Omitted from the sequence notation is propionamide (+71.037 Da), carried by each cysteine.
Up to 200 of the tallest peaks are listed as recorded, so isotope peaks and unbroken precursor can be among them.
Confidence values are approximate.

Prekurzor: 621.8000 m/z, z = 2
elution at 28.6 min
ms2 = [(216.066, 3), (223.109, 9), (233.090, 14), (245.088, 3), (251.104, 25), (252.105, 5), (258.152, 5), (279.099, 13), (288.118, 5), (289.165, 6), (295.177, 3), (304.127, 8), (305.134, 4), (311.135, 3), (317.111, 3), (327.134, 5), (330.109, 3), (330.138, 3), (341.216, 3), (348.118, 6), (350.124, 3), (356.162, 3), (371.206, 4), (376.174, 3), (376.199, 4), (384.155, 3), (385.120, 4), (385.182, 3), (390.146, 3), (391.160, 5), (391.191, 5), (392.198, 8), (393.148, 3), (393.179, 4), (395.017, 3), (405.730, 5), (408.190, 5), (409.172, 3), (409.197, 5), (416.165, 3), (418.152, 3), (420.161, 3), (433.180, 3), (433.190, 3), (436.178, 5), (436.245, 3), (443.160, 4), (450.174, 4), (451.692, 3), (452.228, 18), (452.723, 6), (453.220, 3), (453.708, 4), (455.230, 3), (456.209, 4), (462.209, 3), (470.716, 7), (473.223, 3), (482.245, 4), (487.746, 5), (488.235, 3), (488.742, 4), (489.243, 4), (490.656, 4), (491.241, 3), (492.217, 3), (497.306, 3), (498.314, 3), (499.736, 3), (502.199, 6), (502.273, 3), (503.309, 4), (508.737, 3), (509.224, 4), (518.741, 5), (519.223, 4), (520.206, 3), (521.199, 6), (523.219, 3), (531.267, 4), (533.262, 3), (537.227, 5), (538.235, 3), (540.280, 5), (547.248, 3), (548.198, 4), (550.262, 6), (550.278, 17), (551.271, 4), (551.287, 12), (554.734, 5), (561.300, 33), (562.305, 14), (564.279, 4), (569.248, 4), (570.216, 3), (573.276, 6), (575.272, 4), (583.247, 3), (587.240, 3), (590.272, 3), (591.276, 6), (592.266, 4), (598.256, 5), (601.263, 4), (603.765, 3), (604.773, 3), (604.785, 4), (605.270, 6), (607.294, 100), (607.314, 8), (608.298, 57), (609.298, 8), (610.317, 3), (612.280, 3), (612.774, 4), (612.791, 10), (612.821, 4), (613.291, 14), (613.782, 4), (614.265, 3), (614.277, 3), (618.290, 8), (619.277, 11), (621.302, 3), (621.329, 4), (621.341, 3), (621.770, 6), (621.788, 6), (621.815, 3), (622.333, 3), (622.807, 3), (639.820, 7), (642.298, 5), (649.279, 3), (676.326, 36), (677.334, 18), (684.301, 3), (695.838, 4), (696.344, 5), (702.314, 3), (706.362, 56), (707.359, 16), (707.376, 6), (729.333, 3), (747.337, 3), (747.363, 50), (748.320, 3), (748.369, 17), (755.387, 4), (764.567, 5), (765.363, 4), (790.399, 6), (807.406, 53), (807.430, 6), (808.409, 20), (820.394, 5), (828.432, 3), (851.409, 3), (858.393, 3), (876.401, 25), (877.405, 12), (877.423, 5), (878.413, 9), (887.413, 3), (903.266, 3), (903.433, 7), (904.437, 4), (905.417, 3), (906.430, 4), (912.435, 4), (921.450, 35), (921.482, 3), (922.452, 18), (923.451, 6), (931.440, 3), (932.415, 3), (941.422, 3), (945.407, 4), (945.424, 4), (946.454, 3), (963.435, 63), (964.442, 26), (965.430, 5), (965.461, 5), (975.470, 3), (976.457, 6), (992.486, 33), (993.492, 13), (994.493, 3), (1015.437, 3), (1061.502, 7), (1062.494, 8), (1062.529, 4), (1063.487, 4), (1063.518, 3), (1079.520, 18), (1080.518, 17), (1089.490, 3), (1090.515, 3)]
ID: YSANTVGNFNR
Estimated probability: 99%
Calculated monoisotopic mass: 1241.5789 Da
Precursor error: +5.3 ppm
Intensity explained: 43%
Backbone bonds with an ion: 8 of 10
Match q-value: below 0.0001
Taxon: Homo sapiens
Order not fixed by the main ion series: N8-F9, N10-R11
Marked peaks: 223.109 -> a2+, 233.090 -> b2-H2O+, 251.104 -> b2+, 252.105 -> b2+ isotope, 289.165 -> y2+, 304.127 -> b3-H2O+, 408.190 -> a4+, 433.180 -> internal GNFN, 436.178 -> b4+, 452.228 -> y8-H2O++, 452.723 -> y8-NH3++, 487.746 -> y9-H2O++, 488.235 -> y9-NH3++, 519.223 -> b5-H2O+, 520.206 -> b5-NH3+, 531.267 -> y10-H2O++, 537.227 -> b5+, 538.235 -> b5+ isotope, 550.278 -> y4+, 590.272 -> y5-NH3+, 607.294 -> y5+, 608.298 -> y5+ isotope, 609.298 -> y5+ 2nd isotope, 612.791 -> p-H2O++, 613.291 -> p-NH3++, 618.290 -> b6-H2O+, 619.277 -> b6-NH3+, 706.362 -> y6+, 707.359 -> y6+ isotope, 807.406 -> y7+, 808.409 -> y7+ isotope, 903.433 -> y8-H2O+, 904.437 -> y8-H2O+ isotope, 921.450 -> y8+, 922.452 -> y8+ isotope, 923.451 -> y8+ 2nd isotope, 975.470 -> y9-NH3+, 992.486 -> y9+, 993.492 -> y9+ isotope, 994.493 -> y9+ 2nd isotope, 1061.502 -> y10-H2O+, 1062.494 -> y10-NH3+, 1079.520 -> y10+, 1080.518 -> y10+ isotope

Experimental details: This one is from Homo sapiens. Experimental condition: material: cerebral cortex; clinical group: chronic traumatic encephalopathy; extract: sarkosyl-insoluble fraction. Protease used: trypsin. Note that the instrument was timsTOF Pro.